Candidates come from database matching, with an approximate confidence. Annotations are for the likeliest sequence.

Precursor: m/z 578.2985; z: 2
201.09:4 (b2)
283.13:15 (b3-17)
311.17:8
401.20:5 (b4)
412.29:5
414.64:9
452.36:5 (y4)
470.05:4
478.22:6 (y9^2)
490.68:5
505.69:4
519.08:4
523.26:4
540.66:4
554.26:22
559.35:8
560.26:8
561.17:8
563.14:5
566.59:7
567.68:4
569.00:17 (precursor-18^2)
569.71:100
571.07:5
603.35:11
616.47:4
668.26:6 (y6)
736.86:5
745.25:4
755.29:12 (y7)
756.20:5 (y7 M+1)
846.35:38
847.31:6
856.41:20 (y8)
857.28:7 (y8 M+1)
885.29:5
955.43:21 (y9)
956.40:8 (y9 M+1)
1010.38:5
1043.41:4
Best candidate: ISVTSESAFSK
Reliability: confident
Modified residues: none
Formula: C50H82N12O19
Theoretical neutral mass: 1154.5819 Da
Precursor error: +0.5 ppm
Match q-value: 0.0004
Source protein: Large ribosomal subunit protein eL22 (KP509_26G014800, A0A8T2RJW8)
Observed mass: 1154.582 Da

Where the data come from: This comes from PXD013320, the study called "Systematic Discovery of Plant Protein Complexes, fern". Species of origin: Ceratopteris richardii. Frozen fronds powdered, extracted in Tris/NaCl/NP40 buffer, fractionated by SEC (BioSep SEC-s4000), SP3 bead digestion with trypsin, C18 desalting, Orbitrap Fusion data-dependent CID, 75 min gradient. Sample conditions: run type: fraction series; material: frond extract; extract: native extract, size exclusion chromatography. Protein cleavage by trypsin. Mass spectrometer used: Orbitrap Fusion. MS2 resolution: low (0.5 m/z tolerance).